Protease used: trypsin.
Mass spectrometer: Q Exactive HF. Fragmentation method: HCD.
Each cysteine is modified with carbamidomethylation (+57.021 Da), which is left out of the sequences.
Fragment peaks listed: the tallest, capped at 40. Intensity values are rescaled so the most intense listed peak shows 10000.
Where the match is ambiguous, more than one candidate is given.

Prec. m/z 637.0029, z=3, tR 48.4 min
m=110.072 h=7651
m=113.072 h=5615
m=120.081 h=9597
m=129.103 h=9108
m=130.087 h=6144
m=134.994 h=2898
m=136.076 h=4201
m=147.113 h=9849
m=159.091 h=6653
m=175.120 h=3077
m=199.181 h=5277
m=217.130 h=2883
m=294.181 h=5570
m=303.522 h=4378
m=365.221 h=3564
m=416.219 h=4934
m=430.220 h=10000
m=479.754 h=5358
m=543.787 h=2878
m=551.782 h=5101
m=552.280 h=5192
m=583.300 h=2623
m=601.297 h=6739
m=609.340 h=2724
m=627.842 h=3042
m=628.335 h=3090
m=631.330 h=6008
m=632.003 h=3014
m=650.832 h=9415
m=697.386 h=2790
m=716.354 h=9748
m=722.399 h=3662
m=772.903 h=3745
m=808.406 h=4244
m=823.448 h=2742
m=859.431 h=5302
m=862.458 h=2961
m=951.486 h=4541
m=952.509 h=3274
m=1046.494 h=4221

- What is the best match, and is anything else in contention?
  {"WGPRPQHVQDVMIAFK": "very high"}

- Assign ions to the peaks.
  * 147.113 = y1
* 294.181 = y2
* 365.221 = y3
* 609.340 = y5
* 823.448 = y7
* 951.486 = y8
* 859.431 = b7
* 430.220 = b7²⁺
* 479.754 = b8²⁺
* 543.787 = b9²⁺
* 601.297 = b10²⁺
* 650.832 = b11²⁺
* 716.354 = b12²⁺
* 772.903 = b13²⁺
* 808.406 = b14²⁺
* 129.103 = y1-H2O
* 130.087 = y1-NH3
* 631.330 = precursor-NH3³⁺
* 110.072 = immonium H
* 120.081 = immonium F
* 159.091 = immonium W

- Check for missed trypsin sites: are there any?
  None were missed.